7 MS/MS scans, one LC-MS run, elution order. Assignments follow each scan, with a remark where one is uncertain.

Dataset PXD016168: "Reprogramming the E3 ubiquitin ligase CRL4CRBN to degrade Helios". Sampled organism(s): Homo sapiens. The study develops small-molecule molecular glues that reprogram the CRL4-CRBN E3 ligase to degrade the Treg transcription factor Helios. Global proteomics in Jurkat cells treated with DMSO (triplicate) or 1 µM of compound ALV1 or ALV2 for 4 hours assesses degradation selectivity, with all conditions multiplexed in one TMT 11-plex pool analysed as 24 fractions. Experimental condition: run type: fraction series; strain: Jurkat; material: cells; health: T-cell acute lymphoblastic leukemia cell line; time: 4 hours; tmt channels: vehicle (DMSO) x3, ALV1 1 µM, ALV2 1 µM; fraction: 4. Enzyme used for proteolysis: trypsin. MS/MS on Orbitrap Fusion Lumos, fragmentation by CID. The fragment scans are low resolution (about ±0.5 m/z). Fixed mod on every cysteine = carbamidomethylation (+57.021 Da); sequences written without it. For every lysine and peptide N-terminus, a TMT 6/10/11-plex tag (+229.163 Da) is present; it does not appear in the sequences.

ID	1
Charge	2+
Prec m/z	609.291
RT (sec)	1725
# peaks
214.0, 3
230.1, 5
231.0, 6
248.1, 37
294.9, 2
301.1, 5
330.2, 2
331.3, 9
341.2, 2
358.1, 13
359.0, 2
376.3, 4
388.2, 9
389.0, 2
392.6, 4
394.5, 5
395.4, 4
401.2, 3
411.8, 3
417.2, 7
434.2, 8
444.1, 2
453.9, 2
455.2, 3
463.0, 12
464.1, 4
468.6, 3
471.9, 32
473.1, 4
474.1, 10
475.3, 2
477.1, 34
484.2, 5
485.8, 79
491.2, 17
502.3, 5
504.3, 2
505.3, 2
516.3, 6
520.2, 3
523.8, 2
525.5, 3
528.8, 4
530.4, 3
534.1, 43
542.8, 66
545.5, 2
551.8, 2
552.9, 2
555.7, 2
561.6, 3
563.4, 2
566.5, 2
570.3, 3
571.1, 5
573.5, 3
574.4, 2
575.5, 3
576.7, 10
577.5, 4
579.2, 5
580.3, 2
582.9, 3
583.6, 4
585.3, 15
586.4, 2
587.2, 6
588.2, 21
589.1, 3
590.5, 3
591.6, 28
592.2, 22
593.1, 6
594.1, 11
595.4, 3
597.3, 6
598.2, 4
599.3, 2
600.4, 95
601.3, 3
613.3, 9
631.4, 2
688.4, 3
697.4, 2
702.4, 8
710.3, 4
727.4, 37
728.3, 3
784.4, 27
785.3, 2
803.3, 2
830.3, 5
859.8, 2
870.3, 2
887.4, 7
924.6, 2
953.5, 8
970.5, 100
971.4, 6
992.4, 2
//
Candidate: TGPQNGWND, probability 0.99
Labelled peaks:
| m/z | ion |
|---|---|
| 230.1 | y2-H2O |
| 248.1 | y2 |
| 331.3 | b1 |
| 388.2 | b2 |
| 389.0 | b2 13C |
| 417.2 | y3-NH3 |
| 434.2 | y3 |
| 473.1 | y4-H2O |
| 474.1 | y4-NH3 |
| 475.3 | y4-NH3 13C |
| 491.2 | y4 |
| 585.3 | a4 |
| 587.2 | y5-H2O |
| 588.2 | y5-NH3 |
| 589.1 | y5-NH3 13C |
| 595.4 | b4-H2O |
| 600.4 | p-H2O++ |
| 613.3 | b4 |
| 710.3 | b5-NH3 |
| 727.4 | b5 |
| 728.3 | b5 13C |
| 784.4 | b6 |
| 785.3 | b6 13C |
| 830.3 | y7 |
| 870.3 | y8-NH3 |
| 887.4 | y8 |
| 953.5 | b7-NH3 |
| 970.5 | b7 |
| 971.4 | b7 13C |

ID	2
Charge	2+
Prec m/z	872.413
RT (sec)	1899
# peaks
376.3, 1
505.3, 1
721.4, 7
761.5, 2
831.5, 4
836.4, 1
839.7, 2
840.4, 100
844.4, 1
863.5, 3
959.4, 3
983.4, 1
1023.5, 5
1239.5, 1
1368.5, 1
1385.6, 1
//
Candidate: ESWEM[Oxidation]N[Deamidated]SEEK, probability 0.90
Labelled peaks:
| m/z | ion |
|---|---|
| 376.3 | y1 |
| 505.3 | y2 |
| 721.4 | y4 |
| 761.5 | b4 |
| 836.4 | y5 |
| 863.5 | p-H2O++ |
| 1023.5 | b6 |
| 1239.5 | b8 |
| 1368.5 | b9 |
| 1385.6 | y9 |

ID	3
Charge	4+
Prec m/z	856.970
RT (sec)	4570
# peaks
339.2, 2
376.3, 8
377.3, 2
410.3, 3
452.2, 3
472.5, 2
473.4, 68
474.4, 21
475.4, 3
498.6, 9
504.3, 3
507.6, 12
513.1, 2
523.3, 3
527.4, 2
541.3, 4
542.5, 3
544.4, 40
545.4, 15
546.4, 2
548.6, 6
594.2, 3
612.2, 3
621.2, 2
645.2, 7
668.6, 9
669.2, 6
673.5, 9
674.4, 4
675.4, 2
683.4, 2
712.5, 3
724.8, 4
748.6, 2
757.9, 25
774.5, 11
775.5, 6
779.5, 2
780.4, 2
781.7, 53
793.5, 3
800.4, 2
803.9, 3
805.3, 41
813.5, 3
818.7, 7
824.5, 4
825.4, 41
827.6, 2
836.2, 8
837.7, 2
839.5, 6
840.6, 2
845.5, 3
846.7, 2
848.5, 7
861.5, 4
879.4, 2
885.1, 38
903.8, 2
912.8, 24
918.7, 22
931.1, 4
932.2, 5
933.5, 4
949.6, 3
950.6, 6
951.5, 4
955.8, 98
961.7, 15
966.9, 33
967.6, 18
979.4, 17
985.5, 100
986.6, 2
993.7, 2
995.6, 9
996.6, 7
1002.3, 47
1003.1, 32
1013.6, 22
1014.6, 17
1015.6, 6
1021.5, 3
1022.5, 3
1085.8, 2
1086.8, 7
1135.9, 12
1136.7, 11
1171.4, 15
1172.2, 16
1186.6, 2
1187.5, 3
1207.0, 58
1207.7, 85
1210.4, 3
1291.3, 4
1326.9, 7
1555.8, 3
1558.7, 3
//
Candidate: ALQRPSAAAPQAEN[Deamidated]GPAAAPAVAAPAATEAPK, probability 0.90
Labelled peaks:
| m/z | ion |
|---|---|
| 376.3 | y1 |
| 377.3 | y1 13C |
| 473.4 | y2 |
| 474.4 | y2 13C |
| 507.6 | y8++ |
| 544.4 | y3 |
| 545.4 | y3 13C |
| 673.5 | y4 |
| 674.4 | y4 13C |
| 774.5 | y5 |
| 775.5 | y5 13C |
| 827.6 | y6-H2O |
| 845.5 | y6 |
| 931.1 | b17++ |
| 966.9 | b18++ |
| 995.6 | y8-H2O |
| 1002.3 | b19++ |
| 1013.6 | y8 |
| 1014.6 | y8 13C |
| 1135.9 | b22++ |
| 1171.4 | b23++ |
| 1207.0 | b24++ |

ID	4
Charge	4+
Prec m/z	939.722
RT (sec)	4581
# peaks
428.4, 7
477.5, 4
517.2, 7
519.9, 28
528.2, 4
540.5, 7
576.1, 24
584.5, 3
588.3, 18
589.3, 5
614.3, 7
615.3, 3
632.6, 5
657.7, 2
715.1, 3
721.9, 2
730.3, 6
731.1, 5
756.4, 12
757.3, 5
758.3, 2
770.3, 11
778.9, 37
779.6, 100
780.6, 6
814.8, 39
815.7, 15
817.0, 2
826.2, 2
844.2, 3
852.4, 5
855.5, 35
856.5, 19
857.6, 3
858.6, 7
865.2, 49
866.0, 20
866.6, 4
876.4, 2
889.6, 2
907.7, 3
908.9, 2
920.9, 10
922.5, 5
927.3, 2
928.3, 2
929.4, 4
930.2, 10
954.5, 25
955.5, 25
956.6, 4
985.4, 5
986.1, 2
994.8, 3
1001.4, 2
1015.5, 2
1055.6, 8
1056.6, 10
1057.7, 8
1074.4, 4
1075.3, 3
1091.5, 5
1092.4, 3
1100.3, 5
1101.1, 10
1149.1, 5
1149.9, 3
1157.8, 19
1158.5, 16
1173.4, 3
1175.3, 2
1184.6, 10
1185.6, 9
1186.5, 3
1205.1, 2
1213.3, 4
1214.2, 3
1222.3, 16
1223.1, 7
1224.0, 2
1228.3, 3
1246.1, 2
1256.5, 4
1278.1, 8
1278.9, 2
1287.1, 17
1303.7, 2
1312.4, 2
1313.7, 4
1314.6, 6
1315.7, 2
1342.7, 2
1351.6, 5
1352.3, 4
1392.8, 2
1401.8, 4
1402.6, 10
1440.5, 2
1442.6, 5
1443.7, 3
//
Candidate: GTEAPAVVTEEED[Dehydrated]DDEETAPPVIAPRPDHTK, probability 0.30 or GTEAPAVVTEEEDD[Dehydrated]DEETAPPVIAPRPDHTK, probability 0.20 or GTEAPAVVTEEEDDD[Dehydrated]EETAPPVIAPRPDHTK, probability 0.20 or GTEAPAVVTEEEDDDEET[Dehydrated]APPVIAPRPDHTK, probability 0.10 or none of these, probability 0.20
The peaks do not settle the modification site.
Labelled peaks (first sequence):
| m/z | ion |
|---|---|
| 517.2 | b3 |
| 576.1 | y8++ |
| 588.3 | b4 |
| 589.3 | b4 13C |
| 614.3 | y3 |
| 615.3 | y3 13C |
| 756.4 | b6 |
| 757.3 | b6 13C |
| 778.9 | y12++ |
| 814.8 | y13++ or y20+++ |
| 855.5 | b7 |
| 856.5 | b7 13C |
| 865.2 | y14++ |
| 954.5 | b8 |
| 1055.6 | b9 |
| 1157.8 | y19++ |
| 1184.6 | b10 |
| 1185.6 | b10 13C |
| 1222.3 | y20++ |
| 1278.1 | y21-NH3++ or y21-H2O++ |
| 1287.1 | y21++ |
| 1313.7 | b11 |
| 1401.8 | y23++ |
| 1442.6 | b12 |
| 1443.7 | b12 13C |

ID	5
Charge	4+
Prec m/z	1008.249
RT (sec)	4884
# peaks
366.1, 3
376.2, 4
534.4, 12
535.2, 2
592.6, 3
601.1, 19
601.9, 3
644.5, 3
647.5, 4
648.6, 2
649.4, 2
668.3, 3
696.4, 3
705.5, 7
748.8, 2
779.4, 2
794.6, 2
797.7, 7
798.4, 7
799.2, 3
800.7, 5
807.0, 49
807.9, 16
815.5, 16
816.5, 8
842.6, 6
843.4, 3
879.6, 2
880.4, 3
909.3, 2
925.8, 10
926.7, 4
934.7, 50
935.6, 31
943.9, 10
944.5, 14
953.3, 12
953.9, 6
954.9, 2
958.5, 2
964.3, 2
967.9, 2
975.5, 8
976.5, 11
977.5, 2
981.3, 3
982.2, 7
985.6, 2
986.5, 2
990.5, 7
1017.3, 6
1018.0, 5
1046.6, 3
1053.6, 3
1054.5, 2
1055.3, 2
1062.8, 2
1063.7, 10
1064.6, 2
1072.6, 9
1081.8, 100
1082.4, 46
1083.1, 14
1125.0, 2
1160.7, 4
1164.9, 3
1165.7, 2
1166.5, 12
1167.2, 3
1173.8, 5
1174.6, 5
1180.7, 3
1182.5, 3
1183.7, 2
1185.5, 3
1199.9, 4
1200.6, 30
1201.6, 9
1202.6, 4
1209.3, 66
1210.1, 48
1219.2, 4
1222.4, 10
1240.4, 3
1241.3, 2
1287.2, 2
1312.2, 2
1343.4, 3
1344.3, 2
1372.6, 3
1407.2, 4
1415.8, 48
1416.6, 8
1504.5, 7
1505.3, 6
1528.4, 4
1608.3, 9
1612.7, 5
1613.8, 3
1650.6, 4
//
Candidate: AEPSAATQSHSISSSSFGAEPSAPGGGGSPGACPALGTK picked at isotope +1, probability 0.90 or AEPSAATQ[Deamidated]SHSISSSSFGAEPSAPGGGGSPGACPALGTK, probability 0.05
A deamidated peptide is hard to tell from a heavier isotope of the unmodified one.
Labelled peaks (first sequence):
| m/z | ion |
|---|---|
| 376.2 | y1 |
| 534.4 | y3 |
| 535.2 | y3 13C |
| 601.1 | y10++ |
| 647.5 | y4 |
| 807.0 | y16++ |
| 815.5 | y6 |
| 816.5 | y6 13C |
| 925.8 | y19-H2O++ or y19-NH3++ |
| 934.7 | y19++ |
| 953.3 | b17++ |
| 975.5 | y7 |
| 985.6 | b8 |
| 1046.6 | y8 |
| 1072.6 | b9 |
| 1081.8 | b20++ |
| 1200.6 | y10 |
| 1201.6 | y10 13C |
| 1209.3 | b23++ |
| 1612.7 | y16 |
| 1613.8 | y16 13C |

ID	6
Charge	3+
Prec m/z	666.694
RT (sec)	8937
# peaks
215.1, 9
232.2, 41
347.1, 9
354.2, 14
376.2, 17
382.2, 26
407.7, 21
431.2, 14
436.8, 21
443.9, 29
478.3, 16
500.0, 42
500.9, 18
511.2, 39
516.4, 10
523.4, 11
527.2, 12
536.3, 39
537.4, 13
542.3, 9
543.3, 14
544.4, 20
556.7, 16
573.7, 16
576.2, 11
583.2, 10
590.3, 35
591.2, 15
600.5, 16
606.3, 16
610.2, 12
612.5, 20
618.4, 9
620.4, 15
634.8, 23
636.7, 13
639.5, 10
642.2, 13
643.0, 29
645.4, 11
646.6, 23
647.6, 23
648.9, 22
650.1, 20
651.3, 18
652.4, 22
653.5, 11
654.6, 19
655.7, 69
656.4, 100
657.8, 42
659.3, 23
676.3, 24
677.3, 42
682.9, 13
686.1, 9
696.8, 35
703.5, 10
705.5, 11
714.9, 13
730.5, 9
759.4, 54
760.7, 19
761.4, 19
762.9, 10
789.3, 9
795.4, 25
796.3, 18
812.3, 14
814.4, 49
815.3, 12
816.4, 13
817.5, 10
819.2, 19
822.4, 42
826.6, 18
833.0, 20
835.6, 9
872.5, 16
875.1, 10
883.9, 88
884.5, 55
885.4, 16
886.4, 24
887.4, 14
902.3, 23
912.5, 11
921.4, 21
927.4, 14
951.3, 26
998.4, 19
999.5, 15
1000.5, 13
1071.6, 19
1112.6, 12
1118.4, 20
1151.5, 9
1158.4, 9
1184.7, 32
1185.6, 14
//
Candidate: SLLSEIQALHAQMN[Deamidated]GR, probability 0.99
Labelled peaks:
| m/z | ion |
|---|---|
| 215.1 | y2-NH3 |
| 232.2 | y2 |
| 347.1 | y3 |
| 478.3 | y4 |
| 500.0 | y9++ |
| 536.3 | b8++ |
| 543.3 | b3 |
| 606.3 | y5 |
| 620.4 | y11++ |
| 659.3 | y6-H2O |
| 677.3 | y6 |
| 696.8 | b11++ |
| 759.4 | b5 |
| 814.4 | y7 |
| 815.3 | y7 13C |
| 826.6 | b13++ |
| 872.5 | b6 |
| 883.9 | b14++ |
| 912.5 | b15++ |
| 927.4 | y8 |
| 998.4 | y9 |
| 999.5 | y9 13C |
| 1071.6 | b8 |
| 1184.7 | b9 |
| 1185.6 | b9 13C |

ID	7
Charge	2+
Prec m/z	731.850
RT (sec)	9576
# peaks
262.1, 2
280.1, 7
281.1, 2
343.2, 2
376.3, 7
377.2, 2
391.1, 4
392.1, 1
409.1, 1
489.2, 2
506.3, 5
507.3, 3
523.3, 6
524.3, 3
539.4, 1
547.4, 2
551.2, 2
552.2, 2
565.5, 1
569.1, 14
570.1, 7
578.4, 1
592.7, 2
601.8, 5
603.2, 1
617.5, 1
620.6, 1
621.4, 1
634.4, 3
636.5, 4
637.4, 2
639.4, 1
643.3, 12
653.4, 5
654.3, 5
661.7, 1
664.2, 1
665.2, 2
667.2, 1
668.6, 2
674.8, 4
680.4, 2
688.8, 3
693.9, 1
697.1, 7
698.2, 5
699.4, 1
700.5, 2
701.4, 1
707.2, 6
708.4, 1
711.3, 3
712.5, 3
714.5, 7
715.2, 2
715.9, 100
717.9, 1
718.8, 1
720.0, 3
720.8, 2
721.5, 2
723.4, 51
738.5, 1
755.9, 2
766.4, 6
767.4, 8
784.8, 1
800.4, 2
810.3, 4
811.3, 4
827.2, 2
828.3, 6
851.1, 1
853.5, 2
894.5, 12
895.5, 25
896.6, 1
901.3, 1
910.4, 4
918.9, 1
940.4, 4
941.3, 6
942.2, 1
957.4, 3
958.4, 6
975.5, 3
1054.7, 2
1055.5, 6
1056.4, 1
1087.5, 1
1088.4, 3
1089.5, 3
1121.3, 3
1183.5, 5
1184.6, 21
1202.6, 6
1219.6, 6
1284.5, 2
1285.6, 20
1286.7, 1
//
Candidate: LYFLQCETC, probability 0.99
Labelled peaks:
| m/z | ion |
|---|---|
| 280.1 | y2 |
| 391.1 | y3-H2O |
| 506.3 | b2 |
| 569.1 | y4 |
| 653.4 | b3 |
| 697.1 | y5 |
| 766.4 | b4 |
| 810.3 | y6 |
| 894.5 | b5 |
| 940.4 | y7-NH3 |
| 957.4 | y7 |
| 1054.7 | b6 |
| 1183.5 | b7 |
| 1284.5 | b8 |